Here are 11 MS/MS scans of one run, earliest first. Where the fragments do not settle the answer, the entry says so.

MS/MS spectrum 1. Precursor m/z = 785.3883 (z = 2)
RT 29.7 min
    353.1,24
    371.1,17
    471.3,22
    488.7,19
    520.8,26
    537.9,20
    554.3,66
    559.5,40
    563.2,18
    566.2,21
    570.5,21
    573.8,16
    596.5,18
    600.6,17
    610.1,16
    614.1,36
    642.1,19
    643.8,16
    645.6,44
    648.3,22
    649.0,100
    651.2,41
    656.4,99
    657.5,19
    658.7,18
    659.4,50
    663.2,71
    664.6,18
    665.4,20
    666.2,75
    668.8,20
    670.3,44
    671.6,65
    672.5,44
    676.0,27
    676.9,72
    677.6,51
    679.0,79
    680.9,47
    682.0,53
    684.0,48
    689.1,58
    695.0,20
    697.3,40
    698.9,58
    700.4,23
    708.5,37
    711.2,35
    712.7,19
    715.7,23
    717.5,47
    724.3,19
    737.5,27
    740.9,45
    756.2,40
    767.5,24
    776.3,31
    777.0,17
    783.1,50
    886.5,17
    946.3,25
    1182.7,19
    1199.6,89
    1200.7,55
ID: PGSEPSETQWPAKR 90%
Error: +2.4 ppm
Cleavages seen: 4 of 13
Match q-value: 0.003
Peaks accounted for: 353.1 -> b4-H2O; 371.1 -> b4; 471.3 -> y4; 600.6 -> y10^2; 708.5 -> y12^2; 767.5 -> y6-H2O or b8-H2O; 776.3 -> parent-H2O^2; 886.5 -> y7; 1199.6 -> y10; 1200.7 -> y10+i

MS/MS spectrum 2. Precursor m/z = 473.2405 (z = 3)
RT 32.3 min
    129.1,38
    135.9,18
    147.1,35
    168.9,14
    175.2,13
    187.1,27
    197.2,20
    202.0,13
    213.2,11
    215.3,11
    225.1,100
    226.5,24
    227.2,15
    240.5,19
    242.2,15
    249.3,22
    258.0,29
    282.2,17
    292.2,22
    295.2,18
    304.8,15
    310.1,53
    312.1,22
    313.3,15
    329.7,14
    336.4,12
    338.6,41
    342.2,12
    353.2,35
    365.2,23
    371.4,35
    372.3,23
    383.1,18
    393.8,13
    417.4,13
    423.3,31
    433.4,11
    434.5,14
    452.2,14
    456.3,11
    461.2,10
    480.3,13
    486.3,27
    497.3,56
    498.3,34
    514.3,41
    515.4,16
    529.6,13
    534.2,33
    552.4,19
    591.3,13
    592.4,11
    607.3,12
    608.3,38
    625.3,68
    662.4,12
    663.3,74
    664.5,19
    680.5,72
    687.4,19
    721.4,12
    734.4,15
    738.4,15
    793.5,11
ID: SHSANQLQEIYK 99%
Error: -0.1 ppm
Cleavages seen: 10 of 11
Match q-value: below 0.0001
Peaks accounted for: 129.1 -> y1-H2O; 147.1 -> y1; 225.1 -> b2; 249.3 -> b5^2; 292.2 -> y2-H2O; 310.1 -> y2; 312.1 -> b3; 383.1 -> b4; 423.3 -> y3; 461.2 -> y7^2; 497.3 -> b5; 552.4 -> y4; 625.3 -> b6; 662.4 -> y5-H2O; 680.5 -> y5; 738.4 -> b7; 793.5 -> y6

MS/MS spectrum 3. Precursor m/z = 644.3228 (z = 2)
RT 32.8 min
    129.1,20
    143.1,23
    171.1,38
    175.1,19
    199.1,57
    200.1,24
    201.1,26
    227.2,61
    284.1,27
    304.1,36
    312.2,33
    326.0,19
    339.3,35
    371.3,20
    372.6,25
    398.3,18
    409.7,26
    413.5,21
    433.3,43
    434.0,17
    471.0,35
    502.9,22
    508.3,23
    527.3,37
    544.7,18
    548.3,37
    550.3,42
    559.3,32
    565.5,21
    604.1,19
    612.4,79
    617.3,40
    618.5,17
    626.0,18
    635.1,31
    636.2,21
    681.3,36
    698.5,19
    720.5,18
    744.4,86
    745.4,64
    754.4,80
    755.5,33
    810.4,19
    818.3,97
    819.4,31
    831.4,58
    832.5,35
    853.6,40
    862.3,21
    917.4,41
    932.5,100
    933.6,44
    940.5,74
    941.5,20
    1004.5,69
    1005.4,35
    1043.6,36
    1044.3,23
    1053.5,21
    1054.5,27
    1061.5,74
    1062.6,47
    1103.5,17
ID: GLLSVHTM[Oxidation]EER 99%
Error: +1.7 ppm
Cleavages seen: 8 of 10
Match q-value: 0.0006
Peaks accounted for: 143.1 -> a2; 171.1 -> b2; 175.1 -> y1; 284.1 -> b3; 304.1 -> y2; 371.3 -> b4; 409.7 -> y6^2; 433.3 -> y3; 502.9 -> y8^2; 559.3 -> y9^2; 635.1 -> parent-H2O^2; 681.3 -> y5; 818.3 -> y6; 819.4 -> y6+i; 917.4 -> y7; 1004.5 -> y8; 1005.4 -> y8+i

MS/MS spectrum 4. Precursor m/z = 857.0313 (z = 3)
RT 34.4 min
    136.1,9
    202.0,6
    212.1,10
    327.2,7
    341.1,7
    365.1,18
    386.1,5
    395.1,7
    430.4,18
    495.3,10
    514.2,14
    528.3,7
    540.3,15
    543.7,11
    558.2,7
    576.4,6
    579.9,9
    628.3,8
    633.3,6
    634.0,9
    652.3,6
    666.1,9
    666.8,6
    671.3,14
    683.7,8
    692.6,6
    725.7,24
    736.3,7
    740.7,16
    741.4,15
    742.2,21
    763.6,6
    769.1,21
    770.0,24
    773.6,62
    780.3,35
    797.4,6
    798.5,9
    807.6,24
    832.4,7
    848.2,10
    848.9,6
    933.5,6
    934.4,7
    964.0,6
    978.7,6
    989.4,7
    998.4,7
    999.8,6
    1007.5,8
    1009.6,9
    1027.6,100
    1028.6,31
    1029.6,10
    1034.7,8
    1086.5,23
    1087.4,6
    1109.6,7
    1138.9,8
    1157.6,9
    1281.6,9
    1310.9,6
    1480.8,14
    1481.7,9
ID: NSYPNPADDDPPEAPEDSMHGVSK 90%
Error: +0.4 ppm
Cleavages seen: 9 of 23
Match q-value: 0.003
Peaks accounted for: 136.1 -> immonium Y; 202.0 -> b2; 365.1 -> b3; 495.3 -> y9^2; 543.7 -> y10^2; 558.2 -> b5-H2O; 576.4 -> b5; 692.6 -> y13^2; 740.7 -> y14^2; 742.2 -> b14^2; 798.5 -> y15^2; 989.4 -> y9; 1086.5 -> y10; 1087.4 -> y10+i; 1157.6 -> y11; 1480.8 -> y14; 1481.7 -> y14+i

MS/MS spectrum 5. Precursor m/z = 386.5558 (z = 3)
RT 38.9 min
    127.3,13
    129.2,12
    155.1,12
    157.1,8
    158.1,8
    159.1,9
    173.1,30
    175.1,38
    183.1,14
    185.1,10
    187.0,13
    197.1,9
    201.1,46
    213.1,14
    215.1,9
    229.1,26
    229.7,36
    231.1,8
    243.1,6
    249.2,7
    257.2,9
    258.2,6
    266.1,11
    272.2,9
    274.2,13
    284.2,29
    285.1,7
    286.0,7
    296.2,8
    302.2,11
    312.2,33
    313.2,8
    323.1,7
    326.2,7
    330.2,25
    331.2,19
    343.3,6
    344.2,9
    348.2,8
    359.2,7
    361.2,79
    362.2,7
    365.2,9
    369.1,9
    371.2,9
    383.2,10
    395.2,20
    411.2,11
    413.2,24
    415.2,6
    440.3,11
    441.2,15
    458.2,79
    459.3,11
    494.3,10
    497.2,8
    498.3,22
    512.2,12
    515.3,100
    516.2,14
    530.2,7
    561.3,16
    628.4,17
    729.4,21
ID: VETVTLGPSVR 99%
Error: +0.3 ppm
Cleavages seen: 9 of 10
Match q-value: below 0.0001
Peaks accounted for: 157.1 -> y1-H2O; 175.1 -> y1; 201.1 -> a2; 229.1 -> b2; 229.7 -> y4^2; 249.2 -> y5-H2O^2; 274.2 -> y2; 302.2 -> a3; 312.2 -> b3-H2O; 330.2 -> b3; 343.3 -> y3-H2O; 344.2 -> y3-NH3; 361.2 -> y3; 362.2 -> y3+i; 365.2 -> y7^2; 411.2 -> b4-H2O; 440.3 -> y4-H2O; 458.2 -> y4; 459.3 -> y4+i; 497.2 -> y5-H2O; 512.2 -> b5-H2O; 515.3 -> y5; 516.2 -> y5+i; 530.2 -> b5; 628.4 -> y6; 729.4 -> y7

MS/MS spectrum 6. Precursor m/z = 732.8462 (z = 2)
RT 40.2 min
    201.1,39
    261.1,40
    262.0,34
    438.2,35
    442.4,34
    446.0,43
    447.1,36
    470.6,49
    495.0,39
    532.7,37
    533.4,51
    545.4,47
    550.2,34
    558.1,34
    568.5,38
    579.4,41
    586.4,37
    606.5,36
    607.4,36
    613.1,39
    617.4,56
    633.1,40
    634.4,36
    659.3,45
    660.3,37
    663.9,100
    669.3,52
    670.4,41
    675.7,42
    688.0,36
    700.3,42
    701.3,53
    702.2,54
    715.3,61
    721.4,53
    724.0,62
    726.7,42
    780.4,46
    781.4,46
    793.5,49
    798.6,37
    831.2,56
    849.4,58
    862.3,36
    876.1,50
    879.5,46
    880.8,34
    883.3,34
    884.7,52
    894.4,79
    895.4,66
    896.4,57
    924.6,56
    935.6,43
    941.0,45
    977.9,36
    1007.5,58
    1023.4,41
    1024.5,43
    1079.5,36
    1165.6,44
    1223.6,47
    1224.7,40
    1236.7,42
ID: EVASALTWC[Carbamidomethyl]ADNK 99%
Error: +4.3 ppm
Cleavages seen: 7 of 12
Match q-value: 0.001
Peaks accounted for: 201.1 -> a2; 261.1 -> y2; 607.4 -> y5; 724.0 -> parent-H2O^2; 793.5 -> y6; 894.4 -> y7; 1007.5 -> y8; 1165.6 -> y10; 1236.7 -> y11

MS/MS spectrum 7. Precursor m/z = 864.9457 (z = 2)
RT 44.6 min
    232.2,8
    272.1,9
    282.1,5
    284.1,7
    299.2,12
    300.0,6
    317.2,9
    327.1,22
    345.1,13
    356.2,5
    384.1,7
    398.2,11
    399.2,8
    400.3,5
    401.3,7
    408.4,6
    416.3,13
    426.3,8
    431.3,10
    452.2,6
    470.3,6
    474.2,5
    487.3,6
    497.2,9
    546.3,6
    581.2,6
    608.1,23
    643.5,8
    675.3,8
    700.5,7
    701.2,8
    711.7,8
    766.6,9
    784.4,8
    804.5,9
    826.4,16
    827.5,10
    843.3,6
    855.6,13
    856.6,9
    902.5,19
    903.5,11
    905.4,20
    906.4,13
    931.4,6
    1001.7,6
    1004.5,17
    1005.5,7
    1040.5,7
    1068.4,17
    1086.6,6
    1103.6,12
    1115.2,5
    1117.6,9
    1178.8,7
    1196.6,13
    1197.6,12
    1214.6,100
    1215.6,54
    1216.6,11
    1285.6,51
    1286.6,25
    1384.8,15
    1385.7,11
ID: SGSIVAPLVTEEDFHK 99%
Error: +2.2 ppm
Cleavages seen: 12 of 15
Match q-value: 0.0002
Peaks accounted for: 232.2 -> b3; 284.1 -> y2; 317.2 -> a4; 327.1 -> b4-H2O; 345.1 -> b4; 416.3 -> a5; 426.3 -> b5-H2O; 431.3 -> y3; 487.3 -> a6; 497.2 -> b6-H2O; 546.3 -> y4; 608.1 -> y10^2; 643.5 -> y11^2; 675.3 -> y5; 804.5 -> y6; 905.4 -> y7; 906.4 -> y7+i; 1004.5 -> y8; 1005.5 -> y8+i; 1117.6 -> y9; 1196.6 -> y10-H2O; 1214.6 -> y10; 1215.6 -> y10+i; 1285.6 -> y11; 1286.6 -> y11+i; 1384.8 -> y12; 1385.7 -> y12+i

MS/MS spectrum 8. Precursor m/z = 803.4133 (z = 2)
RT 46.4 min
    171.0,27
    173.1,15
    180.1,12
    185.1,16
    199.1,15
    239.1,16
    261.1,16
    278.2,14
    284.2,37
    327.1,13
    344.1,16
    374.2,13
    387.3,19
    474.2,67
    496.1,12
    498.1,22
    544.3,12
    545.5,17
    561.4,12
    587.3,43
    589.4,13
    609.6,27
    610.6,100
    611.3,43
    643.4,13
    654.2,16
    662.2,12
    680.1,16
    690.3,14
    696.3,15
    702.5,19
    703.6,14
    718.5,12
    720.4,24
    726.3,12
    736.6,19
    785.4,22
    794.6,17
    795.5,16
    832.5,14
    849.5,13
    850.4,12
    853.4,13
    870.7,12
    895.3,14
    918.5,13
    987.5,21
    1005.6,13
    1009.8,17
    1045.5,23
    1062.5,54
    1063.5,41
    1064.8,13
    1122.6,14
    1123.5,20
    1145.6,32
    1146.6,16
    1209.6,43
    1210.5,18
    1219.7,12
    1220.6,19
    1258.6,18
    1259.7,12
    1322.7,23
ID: VAIIM[Oxidation]GSDTDLPVMK 99%
Error: -2.1 ppm
Cleavages seen: 10 of 14
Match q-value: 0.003
Peaks accounted for: 171.0 -> b2; 261.1 -> y2-NH3; 278.2 -> y2; 284.2 -> b3; 474.2 -> y4; 544.3 -> b5; 587.3 -> y5; 702.5 -> y6; 718.5 -> y13^2; 785.4 -> b8-H2O or y7-H2O; 794.6 -> parent-H2O^2; 918.5 -> y8; 1005.6 -> y9; 1045.5 -> y10-NH3; 1062.5 -> y10; 1063.5 -> y10+i; 1209.6 -> y11; 1210.5 -> y11+i; 1322.7 -> y12

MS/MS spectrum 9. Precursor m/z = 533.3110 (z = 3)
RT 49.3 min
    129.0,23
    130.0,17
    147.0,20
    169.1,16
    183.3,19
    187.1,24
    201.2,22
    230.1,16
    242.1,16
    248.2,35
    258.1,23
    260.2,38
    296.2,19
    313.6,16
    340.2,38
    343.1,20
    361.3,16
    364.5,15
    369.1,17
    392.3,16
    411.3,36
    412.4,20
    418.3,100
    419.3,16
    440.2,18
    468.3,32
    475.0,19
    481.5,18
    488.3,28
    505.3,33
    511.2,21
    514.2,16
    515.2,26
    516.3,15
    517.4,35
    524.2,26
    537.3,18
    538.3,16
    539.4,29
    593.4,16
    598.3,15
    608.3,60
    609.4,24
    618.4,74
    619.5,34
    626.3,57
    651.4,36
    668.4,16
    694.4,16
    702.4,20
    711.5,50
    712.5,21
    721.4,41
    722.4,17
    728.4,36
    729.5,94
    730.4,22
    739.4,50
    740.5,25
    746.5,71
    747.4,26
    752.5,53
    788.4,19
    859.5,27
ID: APIEQSLIQTVGITK 98%
Error: +1.6 ppm
Cleavages seen: 12 of 14
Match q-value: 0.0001
Peaks accounted for: 147.0 -> y1; 169.1 -> b2; 248.2 -> y2; 361.3 -> y3; 411.3 -> b4; 418.3 -> y4; 419.3 -> y4+i; 517.4 -> y5; 539.4 -> b5; 598.3 -> a6; 608.3 -> b6-H2O; 609.4 -> b6-H2O+i; 618.4 -> y6; 626.3 -> b6; 739.4 -> b7; 740.5 -> b7+i; 746.5 -> y7; 747.4 -> y7+i; 859.5 -> y8

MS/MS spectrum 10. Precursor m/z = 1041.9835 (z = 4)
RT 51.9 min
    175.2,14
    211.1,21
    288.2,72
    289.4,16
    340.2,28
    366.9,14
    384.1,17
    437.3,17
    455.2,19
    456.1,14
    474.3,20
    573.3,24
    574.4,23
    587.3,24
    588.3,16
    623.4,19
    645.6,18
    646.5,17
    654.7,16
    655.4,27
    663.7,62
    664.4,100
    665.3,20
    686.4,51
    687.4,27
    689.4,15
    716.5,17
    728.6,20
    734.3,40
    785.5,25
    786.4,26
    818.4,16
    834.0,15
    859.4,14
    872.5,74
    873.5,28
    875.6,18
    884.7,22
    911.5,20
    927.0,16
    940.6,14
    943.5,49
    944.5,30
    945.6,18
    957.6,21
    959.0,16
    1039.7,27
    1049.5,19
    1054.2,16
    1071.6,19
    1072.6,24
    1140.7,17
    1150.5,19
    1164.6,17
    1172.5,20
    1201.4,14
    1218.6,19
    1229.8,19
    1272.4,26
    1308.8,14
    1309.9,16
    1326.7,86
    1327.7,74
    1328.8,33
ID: AATSGQAFPQC[Carbamidomethyl]VFDHWEM[Oxidation]MSSDPLEPGTQASVLVADIR 45% or AATSGQAFPQC[Carbamidomethyl]VFDHWEMM[Oxidation]SSDPLEPGTQASVLVADIR 45%
The site of the modification is ambiguous.
Peaks accounted for for the first candidate: 175.2 -> y1; 288.2 -> y2; 474.3 -> y4; 573.3 -> y5; 587.3 -> b7; 663.7 -> y13^2; 686.4 -> y6; 687.4 -> y6+i; 728.6 -> y14^2; 734.3 -> b8; 785.5 -> y7; 872.5 -> y8; 873.5 -> y8+i; 943.5 -> y9; 944.5 -> y9+i; 1071.6 -> y10; 1140.7 -> b20-H2O^2; 1218.6 -> b12; 1229.8 -> y12; 1308.8 -> y13-H2O; 1326.7 -> y13; 1327.7 -> y13+i

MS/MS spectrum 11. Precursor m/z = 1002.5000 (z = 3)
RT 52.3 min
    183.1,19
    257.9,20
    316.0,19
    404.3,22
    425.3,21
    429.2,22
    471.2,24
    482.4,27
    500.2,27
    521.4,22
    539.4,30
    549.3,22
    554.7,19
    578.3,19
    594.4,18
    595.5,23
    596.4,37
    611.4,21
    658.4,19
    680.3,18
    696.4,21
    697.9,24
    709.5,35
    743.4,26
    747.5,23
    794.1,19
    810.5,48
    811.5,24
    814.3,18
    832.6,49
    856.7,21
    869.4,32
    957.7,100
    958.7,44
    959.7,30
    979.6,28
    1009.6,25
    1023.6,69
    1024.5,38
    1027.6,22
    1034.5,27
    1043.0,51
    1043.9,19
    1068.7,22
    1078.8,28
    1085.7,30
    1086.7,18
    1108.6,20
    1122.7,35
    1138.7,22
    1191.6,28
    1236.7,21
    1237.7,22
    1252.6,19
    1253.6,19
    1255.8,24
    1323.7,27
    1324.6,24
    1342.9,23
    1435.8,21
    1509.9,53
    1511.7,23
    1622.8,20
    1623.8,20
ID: QVDQPGMIGTVGSILGESNVNVNFMSVGR 90%
Error: +1.2 ppm
Cleavages seen: 12 of 28
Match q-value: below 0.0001
Peaks accounted for: 471.2 -> b4; 549.3 -> y5; 696.4 -> y6; 810.5 -> y7; 811.5 -> y7+i; 869.4 -> b8; 1009.6 -> b10-H2O; 1023.6 -> y9; 1024.5 -> y9+i; 1027.6 -> b10; 1108.6 -> b11-H2O; 1122.7 -> y10; 1236.7 -> y11; 1252.6 -> b13-H2O; 1253.6 -> b13-NH3; 1323.7 -> y12; 1324.6 -> y12+i; 1435.8 -> y13-NH3; 1509.9 -> y14; 1622.8 -> y15; 1623.8 -> y15+i

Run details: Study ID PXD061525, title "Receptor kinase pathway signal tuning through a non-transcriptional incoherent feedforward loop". Organism(s): Arabidopsis thaliana. Recorded for this sample: treatment: CLE45 peptide; material: roots; dose: 20 nM; time: 3 h treatment; extract: anti-GFP immunoprecipitate, gel lane 15-250 kDa. The peptides come from proteins digested with trypsin. Instrument | Orbitrap Fusion. Fragment m/z values are accurate only to about 0.5.